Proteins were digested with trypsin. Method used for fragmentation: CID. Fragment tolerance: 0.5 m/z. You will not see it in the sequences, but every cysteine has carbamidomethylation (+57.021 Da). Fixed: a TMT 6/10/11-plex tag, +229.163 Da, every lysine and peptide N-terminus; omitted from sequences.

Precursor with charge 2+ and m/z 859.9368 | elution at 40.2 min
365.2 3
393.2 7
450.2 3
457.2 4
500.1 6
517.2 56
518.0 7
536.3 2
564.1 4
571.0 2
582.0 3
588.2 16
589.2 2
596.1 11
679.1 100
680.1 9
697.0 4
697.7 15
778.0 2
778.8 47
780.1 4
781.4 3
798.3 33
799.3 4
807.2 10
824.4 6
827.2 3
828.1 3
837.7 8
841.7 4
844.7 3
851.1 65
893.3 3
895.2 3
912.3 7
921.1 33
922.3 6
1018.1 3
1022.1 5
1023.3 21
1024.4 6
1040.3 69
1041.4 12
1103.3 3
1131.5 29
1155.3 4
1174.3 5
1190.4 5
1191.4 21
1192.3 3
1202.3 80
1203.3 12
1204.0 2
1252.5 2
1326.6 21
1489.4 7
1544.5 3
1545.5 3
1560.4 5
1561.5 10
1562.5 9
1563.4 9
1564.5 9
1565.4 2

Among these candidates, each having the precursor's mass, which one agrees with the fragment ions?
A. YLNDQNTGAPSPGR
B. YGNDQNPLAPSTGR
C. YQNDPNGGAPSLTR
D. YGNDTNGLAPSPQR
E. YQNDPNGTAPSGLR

B fits best. Matching the b and y ions to the spectrum gives 3 for A, 18 for B, 4 for C, 9 for D and 5 for E.

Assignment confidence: near certain
What each peak is: 517.2 y5, 588.2 y6, 798.3 y8, 912.3 y9, 1040.3 y10, 1326.6 y13, 564.1 b3, 679.1 b4, 807.2 b5, 921.1 b6, 1131.5 b8, 1202.3 b9, 1544.5 b13, 500.1 y5-NH3, 895.2 y9-NH3, 1023.3 y10-NH3, 1252.5 y12-NH3, 365.2 a1, 536.3 a3, 893.3 a6, 851.1 parent-H2O^2, 518.0 y5 M+1, 589.2 y6 M+1, 680.1 b4 M+1, 799.3 y8 M+1, 922.3 b6 M+1, 1024.4 y10-NH3 M+1, 1041.4 y10 M+1, 1203.3 b9 M+1, 1545.5 b13 M+1